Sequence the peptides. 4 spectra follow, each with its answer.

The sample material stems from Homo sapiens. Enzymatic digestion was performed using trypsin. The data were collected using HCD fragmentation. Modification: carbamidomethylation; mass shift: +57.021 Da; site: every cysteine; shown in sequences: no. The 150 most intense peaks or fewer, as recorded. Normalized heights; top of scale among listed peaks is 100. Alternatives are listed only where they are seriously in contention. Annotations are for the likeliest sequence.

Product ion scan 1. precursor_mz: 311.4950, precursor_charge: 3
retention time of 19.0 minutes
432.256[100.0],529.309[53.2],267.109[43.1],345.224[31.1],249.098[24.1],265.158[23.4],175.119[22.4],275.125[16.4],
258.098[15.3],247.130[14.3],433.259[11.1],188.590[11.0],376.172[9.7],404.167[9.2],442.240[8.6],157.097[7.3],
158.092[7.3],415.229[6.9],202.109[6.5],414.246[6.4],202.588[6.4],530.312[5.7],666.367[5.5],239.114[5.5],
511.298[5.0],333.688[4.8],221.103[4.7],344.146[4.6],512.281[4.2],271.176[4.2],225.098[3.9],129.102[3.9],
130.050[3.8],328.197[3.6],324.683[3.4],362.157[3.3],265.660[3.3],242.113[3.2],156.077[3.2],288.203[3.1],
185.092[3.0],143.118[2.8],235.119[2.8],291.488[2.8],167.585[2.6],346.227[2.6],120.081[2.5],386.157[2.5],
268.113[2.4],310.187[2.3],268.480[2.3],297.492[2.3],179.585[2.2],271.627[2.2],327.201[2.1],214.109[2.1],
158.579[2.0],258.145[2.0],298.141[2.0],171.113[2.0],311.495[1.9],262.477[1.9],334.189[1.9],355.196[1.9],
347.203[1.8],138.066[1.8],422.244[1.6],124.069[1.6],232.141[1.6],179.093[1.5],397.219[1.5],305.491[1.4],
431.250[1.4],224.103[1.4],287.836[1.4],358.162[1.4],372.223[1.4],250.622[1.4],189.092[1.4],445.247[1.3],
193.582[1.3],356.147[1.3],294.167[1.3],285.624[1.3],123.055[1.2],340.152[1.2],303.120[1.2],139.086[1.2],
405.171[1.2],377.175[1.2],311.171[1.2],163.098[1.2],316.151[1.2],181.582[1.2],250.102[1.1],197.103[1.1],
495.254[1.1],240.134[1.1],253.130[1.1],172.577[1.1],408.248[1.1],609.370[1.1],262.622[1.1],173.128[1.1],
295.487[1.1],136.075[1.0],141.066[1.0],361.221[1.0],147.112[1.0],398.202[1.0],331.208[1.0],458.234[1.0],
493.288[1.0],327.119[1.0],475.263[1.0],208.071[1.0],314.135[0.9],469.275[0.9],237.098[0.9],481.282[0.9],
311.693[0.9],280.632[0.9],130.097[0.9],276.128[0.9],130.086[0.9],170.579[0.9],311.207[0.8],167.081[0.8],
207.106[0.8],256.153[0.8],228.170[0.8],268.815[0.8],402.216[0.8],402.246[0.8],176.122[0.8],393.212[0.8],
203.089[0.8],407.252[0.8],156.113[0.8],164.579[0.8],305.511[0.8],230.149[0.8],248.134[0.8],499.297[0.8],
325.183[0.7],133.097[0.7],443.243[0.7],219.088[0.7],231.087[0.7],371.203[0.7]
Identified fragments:
- 175.119: y_1 +R
- 288.203: y_2 +L
- 345.224: y_3 +G
- 432.256: y_4 +S
- 529.309: y_5 +P
- 265.158: y_5^2
- 666.367: y_6 +H
- 333.688: y_6^2
- 402.216: y_7^2 +H
- 268.480: y_7^3
- 130.050: b_1 +(ac)-S
- 267.109: b_2 +H
- 404.167: b_3 +H
- 202.588: b_3^2
- 158.092: y_1-NH3
- 271.176: y_2-NH3
- 328.197: y_3-NH3
- 414.246: y_4-H2O
- 415.229: y_4-NH3
- 511.298: y_5-H2O
- 512.281: y_5-NH3
- 256.153: y_5-H2O^2
- 324.683: y_6-H2O^2
- 393.212: y_7-H2O^2
- 249.098: b_2-H2O
- 386.157: b_3-H2O
- 193.582: b_3-H2O^2
- 285.624: b_5-H2O^2
- 314.135: b_6-H2O^2
- 239.114: a_2
- 376.172: a_3
- 305.491: prec-H2O^3
- 311.495: prec^3
- 143.118: internal GL-CO
- 157.097: internal PS-CO
- 167.081: internal PS-H2O
- 171.113: internal GL
- 185.092: internal PS
- 224.103: internal PSG-H2O
- 235.119: internal HP
- 240.134: internal SGL-H2O
- 242.113: internal PSG
- 247.130: internal HH-CO
- 258.145: internal SGL
- 275.125: internal HH
- 355.196: internal PSGL
- 176.122: y_1 13C
- 203.089: b_3^2 13C
- 248.134: internal HH-CO 13C
- 250.102: b_2-H2O 13C
- 265.660: y_5^2 13C
- 268.113: b_2 13C
- 268.815: y_7^3 13C
- 276.128: internal HH 13C
- 325.183: y_6-H2O^2 13C
- 334.189: y_6^2 13C
- 346.227: y_3 13C
- 377.175: a_3 13C
- 405.171: b_3 13C
- 433.259: y_4 13C
- 530.312: y_5 13C
Putative IDs:
1) (ac)-SHHPSGLR | 99%

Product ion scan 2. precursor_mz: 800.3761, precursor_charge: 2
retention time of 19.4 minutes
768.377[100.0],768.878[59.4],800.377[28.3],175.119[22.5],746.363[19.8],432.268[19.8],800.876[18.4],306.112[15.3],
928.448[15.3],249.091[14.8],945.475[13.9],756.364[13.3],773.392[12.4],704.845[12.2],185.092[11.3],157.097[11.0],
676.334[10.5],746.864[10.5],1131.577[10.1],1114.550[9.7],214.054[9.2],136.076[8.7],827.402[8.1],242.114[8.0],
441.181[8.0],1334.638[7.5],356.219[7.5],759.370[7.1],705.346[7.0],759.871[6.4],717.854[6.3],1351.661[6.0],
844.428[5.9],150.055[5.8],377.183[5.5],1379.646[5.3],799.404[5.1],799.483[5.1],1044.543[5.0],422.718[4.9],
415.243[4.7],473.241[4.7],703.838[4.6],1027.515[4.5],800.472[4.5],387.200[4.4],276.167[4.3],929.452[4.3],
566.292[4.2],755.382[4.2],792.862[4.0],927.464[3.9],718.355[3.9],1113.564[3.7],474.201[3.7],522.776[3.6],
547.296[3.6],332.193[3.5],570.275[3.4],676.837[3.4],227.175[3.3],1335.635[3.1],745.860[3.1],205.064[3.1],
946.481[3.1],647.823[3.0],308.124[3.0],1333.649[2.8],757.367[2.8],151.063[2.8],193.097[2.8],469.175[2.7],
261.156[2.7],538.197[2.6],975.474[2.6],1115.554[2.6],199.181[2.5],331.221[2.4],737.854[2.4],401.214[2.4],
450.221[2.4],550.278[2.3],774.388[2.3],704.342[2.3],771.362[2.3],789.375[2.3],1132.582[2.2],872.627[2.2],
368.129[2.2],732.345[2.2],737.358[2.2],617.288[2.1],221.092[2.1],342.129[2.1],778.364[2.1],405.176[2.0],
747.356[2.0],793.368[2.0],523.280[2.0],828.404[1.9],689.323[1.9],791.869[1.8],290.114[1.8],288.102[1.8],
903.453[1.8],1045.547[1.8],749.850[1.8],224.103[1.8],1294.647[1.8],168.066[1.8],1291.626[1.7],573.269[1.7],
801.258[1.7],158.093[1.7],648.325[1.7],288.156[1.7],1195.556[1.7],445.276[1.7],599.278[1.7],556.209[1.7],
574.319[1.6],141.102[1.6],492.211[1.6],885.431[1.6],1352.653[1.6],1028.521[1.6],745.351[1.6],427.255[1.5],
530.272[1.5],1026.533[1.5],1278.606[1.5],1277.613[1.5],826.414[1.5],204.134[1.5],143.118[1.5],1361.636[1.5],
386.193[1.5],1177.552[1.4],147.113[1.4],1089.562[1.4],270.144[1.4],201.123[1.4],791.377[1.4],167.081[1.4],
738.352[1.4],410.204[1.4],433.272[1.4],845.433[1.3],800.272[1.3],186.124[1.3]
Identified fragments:
- 175.119: y_1 +R
- 331.221: y_2 +R
- 432.268: y_3 +T
- 547.296: y_4 +D
- 676.334: y_5 +E
- 773.392: y_6 +P
- 844.428: y_7 +A
- 422.718: y_7^2
- 945.475: y_8 +T
- 473.241: y_8^2
- 1044.543: y_9 +V
- 522.776: y_9^2
- 1131.577: y_10 +S
- 566.292: y_10^2
- 1294.647: y_11 +Y
- 647.823: y_11^2
- 1351.661: y_12 +G
- 749.850: y_13^2 +M(ox)
- 249.091: b_2 +TM(ox)
- 306.112: b_3 +G
- 469.175: b_4 +Y
- 556.209: b_5 +S
- 158.093: y_1-NH3
- 415.243: y_3-NH3
- 530.272: y_4-NH3
- 755.382: y_6-H2O
- 756.364: y_6-NH3
- 826.414: y_7-H2O
- 827.402: y_7-NH3
- 927.464: y_8-H2O
- 928.448: y_8-NH3
- 1026.533: y_9-H2O
- 1027.515: y_9-NH3
- 1113.564: y_10-H2O
- 1114.550: y_10-NH3
- 1277.613: y_11-NH3
- 1333.649: y_12-H2O
- 1334.638: y_12-NH3
- 717.854: y_13-CH4SO^2
- 185.092: b_2-CH4SO
- 242.114: b_3-CH4SO
- 288.102: b_3-H2O
- 405.176: b_4-CH4SO
- 492.211: b_5-CH4SO
- 538.197: b_5-H2O
- 1361.636: b_13-CH4SO
- 441.181: a_4
- 768.377: prec-CH4SO^2
- 791.377: prec-H2O^2
- 791.869: prec-NH3^2
- 800.377: prec^2
- 193.097: internal GY-CO
- 201.123: internal VT
- 205.064: internal M(ox)G
- 221.092: internal GY
- 270.144: internal TAP
- 288.156: internal SVT
- 290.114: internal GYS-H2O
- 308.124: internal GYS
- 342.129: internal PED
- 368.129: internal M(ox)GY
- 599.278: internal PEDTR
- 136.076: Y immonium
- 433.272: y_3 13C
- 523.280: y_9^2 13C
- 648.325: y_11^2 13C
- 718.355: y_13-CH4SO^2 13C
- 757.367: y_6-NH3 13C
- 768.878: prec-CH4SO^2 13C
- 774.388: y_6 13C
- 800.876: prec^2 13C
- 828.404: y_7-NH3 13C
- 845.433: y_7 13C
- 929.452: y_8-NH3 13C
- 946.481: y_8 13C
- 1028.521: y_9-NH3 13C
- 1045.547: y_9 13C
- 1115.554: y_10-NH3 13C
- 1132.582: y_10 13C
- 1278.606: y_11-NH3 13C
- 1335.635: y_12-NH3 13C
- 1352.653: y_12 13C
Putative IDs:
1) TM(ox)GYSVTAPEDTRR | 99%

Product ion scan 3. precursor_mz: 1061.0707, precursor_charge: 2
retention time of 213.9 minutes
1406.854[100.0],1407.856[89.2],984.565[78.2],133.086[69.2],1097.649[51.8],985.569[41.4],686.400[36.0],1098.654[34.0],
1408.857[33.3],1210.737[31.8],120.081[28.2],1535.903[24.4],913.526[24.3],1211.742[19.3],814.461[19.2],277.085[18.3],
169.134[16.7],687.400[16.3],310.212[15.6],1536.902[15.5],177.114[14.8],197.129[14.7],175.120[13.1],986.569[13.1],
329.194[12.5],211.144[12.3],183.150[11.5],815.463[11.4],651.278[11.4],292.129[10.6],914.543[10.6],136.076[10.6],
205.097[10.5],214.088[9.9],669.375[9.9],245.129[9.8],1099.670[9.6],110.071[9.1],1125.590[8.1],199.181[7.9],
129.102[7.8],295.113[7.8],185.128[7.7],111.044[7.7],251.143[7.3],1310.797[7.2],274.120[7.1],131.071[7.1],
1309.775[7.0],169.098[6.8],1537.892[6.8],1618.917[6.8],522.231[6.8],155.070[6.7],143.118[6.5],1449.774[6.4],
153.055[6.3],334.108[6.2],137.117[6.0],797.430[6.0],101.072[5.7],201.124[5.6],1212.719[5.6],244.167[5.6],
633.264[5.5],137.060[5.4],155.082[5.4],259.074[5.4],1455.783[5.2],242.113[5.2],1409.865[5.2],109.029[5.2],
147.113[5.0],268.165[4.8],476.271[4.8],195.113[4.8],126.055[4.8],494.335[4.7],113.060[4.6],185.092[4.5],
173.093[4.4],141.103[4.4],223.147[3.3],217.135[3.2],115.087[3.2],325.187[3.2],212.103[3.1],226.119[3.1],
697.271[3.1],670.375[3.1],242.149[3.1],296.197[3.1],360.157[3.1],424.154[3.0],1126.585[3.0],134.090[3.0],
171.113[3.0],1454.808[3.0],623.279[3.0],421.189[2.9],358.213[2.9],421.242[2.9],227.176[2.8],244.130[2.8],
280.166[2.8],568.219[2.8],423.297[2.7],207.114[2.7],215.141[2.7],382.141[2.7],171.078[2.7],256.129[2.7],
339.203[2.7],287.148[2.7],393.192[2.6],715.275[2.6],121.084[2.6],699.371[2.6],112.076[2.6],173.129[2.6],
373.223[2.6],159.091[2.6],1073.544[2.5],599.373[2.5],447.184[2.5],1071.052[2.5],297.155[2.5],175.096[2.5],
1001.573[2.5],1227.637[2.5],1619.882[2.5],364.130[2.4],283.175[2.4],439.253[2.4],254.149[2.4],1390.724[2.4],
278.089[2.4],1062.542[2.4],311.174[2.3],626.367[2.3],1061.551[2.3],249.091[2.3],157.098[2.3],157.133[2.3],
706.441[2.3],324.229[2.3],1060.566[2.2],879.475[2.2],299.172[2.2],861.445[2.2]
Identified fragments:
- 175.120: y_1 +R
- 329.194: y_3 +GP
- 686.400: y_6 +PLF
- 814.461: y_7 +Q
- 913.526: y_8 +V
- 984.565: y_9 +A
- 1097.649: y_10 +I
- 1210.737: y_11 +L
- 1406.854: y_13 +PV
- 1535.903: y_14 +E
- 205.097: b_2 +GF
- 292.129: b_3 +S
- 715.275: b_6 +FM(ox)E
- 669.375: y_6-NH3
- 797.430: y_7-NH3
- 274.120: b_3-H2O
- 421.189: b_4-H2O
- 568.219: b_5-H2O
- 651.278: b_6-CH4SO
- 697.271: b_6-H2O
- 143.118: internal AV-CO
- 155.082: internal GP
- 157.133: internal IA-CO
- 169.134: internal PV-CO
- 171.113: internal AV
- 183.150: internal PL-CO
- 185.128: internal IA
- 197.129: internal PV
- 199.181: internal LI-CO
- 211.144: internal PL
- 226.119: internal QP
- 227.176: internal LI
- 249.091: internal M(ox)E-CO
- 259.074: internal M(ox)E-H2O
- 277.085: internal M(ox)E
- 295.113: internal FM(ox)
- 299.172: internal AVQ
- 310.212: internal PVL
- 325.187: internal VQP
- 339.203: internal QPL
- 358.213: internal PLF
- 423.297: internal PVLI
- 424.154: internal FM(ox)E
- 494.335: internal PVLIA
- 101.072: Q immonium
- 120.081: F immonium
- 121.084: F immonium 13C
- 278.089: internal M(ox)E 13C
- 670.375: y_6-NH3 13C
- 687.400: y_6 13C
- 815.463: y_7 13C
- 985.569: y_9 13C
- 986.569: y_9 13C2
- 1098.654: y_10 13C
- 1211.742: y_11 13C
- 1407.856: y_13 13C
- 1408.857: y_13 13C2
- 1409.865: y_13 13C3
- 1536.902: y_14 13C
Putative IDs:
1) GFSFM(ox)EPVLIAVQPLFGPR | 99%

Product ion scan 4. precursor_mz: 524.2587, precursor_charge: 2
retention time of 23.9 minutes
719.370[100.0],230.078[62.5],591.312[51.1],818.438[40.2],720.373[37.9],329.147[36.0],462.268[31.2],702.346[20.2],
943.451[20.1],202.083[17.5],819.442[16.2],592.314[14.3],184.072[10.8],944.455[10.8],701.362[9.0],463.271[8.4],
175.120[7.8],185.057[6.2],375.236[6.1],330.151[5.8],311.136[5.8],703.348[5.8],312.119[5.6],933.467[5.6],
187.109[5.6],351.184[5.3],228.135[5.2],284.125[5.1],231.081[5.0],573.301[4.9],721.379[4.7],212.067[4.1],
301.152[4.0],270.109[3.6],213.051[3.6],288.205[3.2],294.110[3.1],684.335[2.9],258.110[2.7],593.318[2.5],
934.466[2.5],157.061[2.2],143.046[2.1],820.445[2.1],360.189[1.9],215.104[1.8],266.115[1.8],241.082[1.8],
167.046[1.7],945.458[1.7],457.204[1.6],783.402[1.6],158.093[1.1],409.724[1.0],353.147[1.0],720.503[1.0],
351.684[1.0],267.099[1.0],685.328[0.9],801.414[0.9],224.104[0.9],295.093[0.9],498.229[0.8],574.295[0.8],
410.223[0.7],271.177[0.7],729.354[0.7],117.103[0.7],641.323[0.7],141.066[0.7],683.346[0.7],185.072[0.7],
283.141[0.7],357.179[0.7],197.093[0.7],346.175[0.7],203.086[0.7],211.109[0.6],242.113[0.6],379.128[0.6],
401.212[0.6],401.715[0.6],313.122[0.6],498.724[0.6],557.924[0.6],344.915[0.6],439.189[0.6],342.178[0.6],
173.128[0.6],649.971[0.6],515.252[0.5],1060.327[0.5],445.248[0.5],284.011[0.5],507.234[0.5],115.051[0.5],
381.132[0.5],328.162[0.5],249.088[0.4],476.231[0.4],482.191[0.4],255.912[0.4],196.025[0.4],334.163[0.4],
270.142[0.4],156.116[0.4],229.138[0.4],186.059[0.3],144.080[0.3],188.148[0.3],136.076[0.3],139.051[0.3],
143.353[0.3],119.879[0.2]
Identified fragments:
- 175.120: y_1 +R
- 288.205: y_2 +L
- 375.236: y_3 +S
- 462.268: y_4 +S
- 591.312: y_5 +E
- 719.370: y_6 +Q
- 360.189: y_6^2
- 818.438: y_7 +V
- 409.724: y_7^2
- 933.467: y_8 +D
- 230.078: b_2 +ND
- 329.147: b_3 +V
- 457.204: b_4 +Q
- 158.093: y_1-NH3
- 271.177: y_2-NH3
- 573.301: y_5-H2O
- 701.362: y_6-H2O
- 702.346: y_6-NH3
- 351.184: y_6-H2O^2
- 801.414: y_7-NH3
- 401.212: y_7-NH3^2
- 212.067: b_2-H2O
- 213.051: b_2-NH3
- 311.136: b_3-H2O
- 312.119: b_3-NH3
- 202.083: a_2
- 301.152: a_3
- 515.252: prec-H2O^2
- 187.109: internal DV-CO
- 215.104: internal DV
- 228.135: internal VQ
- 258.110: internal QE
- 357.179: internal VQE
- 203.086: a_2 13C
- 229.138: internal VQ 13C
- 231.081: b_2 13C
- 313.122: b_3-NH3 13C
- 330.151: b_3 13C
- 351.684: y_6-H2O^2 13C
- 401.715: y_7-NH3^2 13C
- 410.223: y_7^2 13C
- 463.271: y_4 13C
- 592.314: y_5 13C
- 593.318: y_5 13C2
- 703.348: y_6-NH3 13C
- 720.373: y_6 13C
- 721.379: y_6 13C2
- 819.442: y_7 13C
- 820.445: y_7 13C2
- 934.466: y_8 13C
Putative IDs:
1) NDVQESSLR | 99%